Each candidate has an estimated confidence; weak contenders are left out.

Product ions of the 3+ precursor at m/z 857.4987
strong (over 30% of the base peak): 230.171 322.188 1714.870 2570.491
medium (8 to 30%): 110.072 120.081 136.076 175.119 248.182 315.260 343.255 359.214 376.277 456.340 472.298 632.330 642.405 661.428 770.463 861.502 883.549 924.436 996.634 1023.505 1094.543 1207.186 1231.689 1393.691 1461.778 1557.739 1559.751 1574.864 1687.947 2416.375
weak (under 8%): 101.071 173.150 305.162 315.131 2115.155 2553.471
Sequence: [TMT6plex]-LLGEQIILTEQLEAEREK[TMT6plex], firm
Monoisotopic mass: 2569.4733 Da; Mass error: +0.4 ppm; Intensity explained: 50%; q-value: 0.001; Source protein: Protein PET117 homolog, mitochondrial (PET117, Q6UWS5); Order not shown by the fragments: G3-E4, T9-E10, Q11-E13, A14-E15, R16-E17
Peaks accounted for: 2570.491 = p, 230.171 = intact tag, 343.255 = b1, 770.463 = b5, 883.549 = b6, 376.277 = y1, 315.260 = a1, 1574.864 = y11, 661.428 = y3, 1687.947 = y12, 456.340 = b2, 1461.778 = y10, 861.502 = y5, 642.405 = b4, 1231.689 = y8, 996.634 = b7, 101.071 = imm. Q, 315.131 = internal-GEQ, 2115.155 = y16

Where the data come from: Sampled organism(s): Homo sapiens. Recorded for this sample: strain: iPSC line with NKX2-1 GFP and SFTPC tdTomato reporters; material: iPSC-derived alveolar epithelial type 2 cells; genotype: doxycycline-inducible KRAS G12D in AAVS1; extract: whole proteome; tmt mix: doxycycline vs vehicle. For digestion, trypsin was used. Instrument for these spectra: Q Exactive HF-X. Fragment m/z values are singly charged equivalents where a charge could be assigned, and as recorded otherwise.